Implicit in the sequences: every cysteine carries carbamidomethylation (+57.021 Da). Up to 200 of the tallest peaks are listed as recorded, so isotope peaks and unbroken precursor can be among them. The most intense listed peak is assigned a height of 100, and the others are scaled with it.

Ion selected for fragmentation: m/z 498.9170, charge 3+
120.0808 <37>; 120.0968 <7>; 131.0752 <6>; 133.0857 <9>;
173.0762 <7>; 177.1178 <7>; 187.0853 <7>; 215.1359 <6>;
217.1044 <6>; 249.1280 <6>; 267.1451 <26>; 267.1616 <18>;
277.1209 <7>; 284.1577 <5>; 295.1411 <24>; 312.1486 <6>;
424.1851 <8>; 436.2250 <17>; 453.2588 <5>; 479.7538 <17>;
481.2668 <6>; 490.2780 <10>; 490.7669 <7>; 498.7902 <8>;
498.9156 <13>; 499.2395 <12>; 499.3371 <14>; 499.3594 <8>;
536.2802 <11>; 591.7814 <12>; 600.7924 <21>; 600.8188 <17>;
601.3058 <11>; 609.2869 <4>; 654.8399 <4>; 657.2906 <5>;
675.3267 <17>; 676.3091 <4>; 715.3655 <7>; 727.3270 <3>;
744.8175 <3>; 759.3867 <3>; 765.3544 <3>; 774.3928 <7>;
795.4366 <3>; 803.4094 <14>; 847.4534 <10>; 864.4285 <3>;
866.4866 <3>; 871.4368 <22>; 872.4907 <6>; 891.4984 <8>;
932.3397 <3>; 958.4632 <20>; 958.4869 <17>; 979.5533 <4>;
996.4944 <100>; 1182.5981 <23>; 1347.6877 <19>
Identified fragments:
675.3267  y_5
774.3928  y_6 +V
871.4368  y_7 +P
436.2250  y_7²⁺
958.4632  y_8 +S
536.2802  y_9²⁺ +I
600.7924  y_10²⁺ +E
1347.6877  y_11 +F
295.1411  b_2 +FF
424.1851  b_3 +E
1182.5981  y_10-H2O
267.1451  a_2
498.9156  prec³⁺
284.1577  internal SPV
120.0808  immonium F
Rank 1: FFEISPVSFHER (firm)
Modified residues: none; Chemical formula: C71H99N17O19; Calculated monoisotopic mass: 1493.7303 Da; Error: -0.8 ppm; Cleavages seen: 7 of 11; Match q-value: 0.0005; Residues the ladder does not order: S8-R12

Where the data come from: Sample source (organism): Opisthorchis viverrini. The study characterises the proteome of the larger extracellular vesicles (microvesicles pelleting at 15,000 g) released by the liver fluke Opisthorchis viverrini. Vesicles were split into surface-exposed peptides, luminal cargo and membrane-associated proteins, and each fraction was analysed by LC-MS/MS. Sample details: material: extracellular vesicles pelleting at 15,000 g (microvesicles); extract: EV cargo (luminal) proteins. The protease used was trypsin. Spectra were acquired on TripleTOF 6600.